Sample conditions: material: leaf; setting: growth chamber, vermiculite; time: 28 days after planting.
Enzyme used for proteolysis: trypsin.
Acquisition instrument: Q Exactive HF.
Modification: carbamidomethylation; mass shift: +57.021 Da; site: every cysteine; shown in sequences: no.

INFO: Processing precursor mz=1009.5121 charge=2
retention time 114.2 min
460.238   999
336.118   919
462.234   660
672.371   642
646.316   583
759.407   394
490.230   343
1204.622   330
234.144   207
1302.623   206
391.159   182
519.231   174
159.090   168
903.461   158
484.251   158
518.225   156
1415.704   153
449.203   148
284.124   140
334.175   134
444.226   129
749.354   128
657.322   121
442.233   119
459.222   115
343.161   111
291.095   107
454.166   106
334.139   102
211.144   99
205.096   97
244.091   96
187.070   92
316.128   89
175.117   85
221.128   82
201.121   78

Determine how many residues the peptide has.
Residues: 19.

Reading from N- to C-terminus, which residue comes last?
Lysine, symbol K.

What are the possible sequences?
FGEGVIIGNLDTGVWPESK
Assignment confidence: confident

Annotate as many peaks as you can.
* 159.090 = immonium W
* 205.096 = b2+
* 234.144 = y2+
* 244.091 = internal GEG
* 316.128 = b3-H2O+
* 334.139 = b3+
* 343.161 = internal NLD
* 391.159 = b4+
* 442.233 = y4-H2O+
* 444.226 = internal TGVW
* 460.238 = y4+
* 462.234 = a5+
* 490.230 = b5+
* 646.316 = y5+
* 903.461 = y8+
* 1302.623 = y12+
* 1415.704 = y13+

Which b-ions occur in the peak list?
b2, b3, b4 and b5.

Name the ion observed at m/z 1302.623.
m/z 1302.623 = y12+; the last 12 residues (GNLDTGVWPESK), charge 1+.